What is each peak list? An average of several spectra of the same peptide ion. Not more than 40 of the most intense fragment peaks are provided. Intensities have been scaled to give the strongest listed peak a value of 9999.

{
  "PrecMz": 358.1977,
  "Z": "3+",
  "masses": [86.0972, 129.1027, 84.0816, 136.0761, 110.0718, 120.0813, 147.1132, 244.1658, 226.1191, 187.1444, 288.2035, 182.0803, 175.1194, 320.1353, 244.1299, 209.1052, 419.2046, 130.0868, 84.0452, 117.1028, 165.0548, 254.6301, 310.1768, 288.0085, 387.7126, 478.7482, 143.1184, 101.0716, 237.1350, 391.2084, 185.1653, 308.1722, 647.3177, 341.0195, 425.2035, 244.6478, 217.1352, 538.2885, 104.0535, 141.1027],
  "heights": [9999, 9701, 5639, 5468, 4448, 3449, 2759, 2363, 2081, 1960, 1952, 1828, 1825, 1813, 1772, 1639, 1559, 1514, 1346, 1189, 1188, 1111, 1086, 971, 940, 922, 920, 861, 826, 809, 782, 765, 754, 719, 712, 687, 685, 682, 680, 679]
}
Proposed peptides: {"VQAHVIDKY": 0.99}
PTMs: none; Share of listed intensity explained: 45%; Bonds covered: 5 of 8; Protein: Chromosome partition protein MukF (mukF, P60293); Position in protein: 432-440; Taxon: Escherichia coli; Stretches of unproven order: V1-A3, H4-V5
Explained peaks: 84.0452: imm. Q-NH3, 84.0816: imm. K-NH3, 86.0972: imm. L/I, 101.0716: imm. Q, 110.0718: imm. H, 136.0761: imm. Y, 182.0803: y1, 308.1722: internal AHV, 310.1768: y2, 387.7126: y6++, 419.2046: b4-NH3, 425.2035: y3, 478.7482: y8-NH3++, 538.2885: y4

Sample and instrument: The origin of the sample is Escherichia coli. Fragment ions were generated by HCD.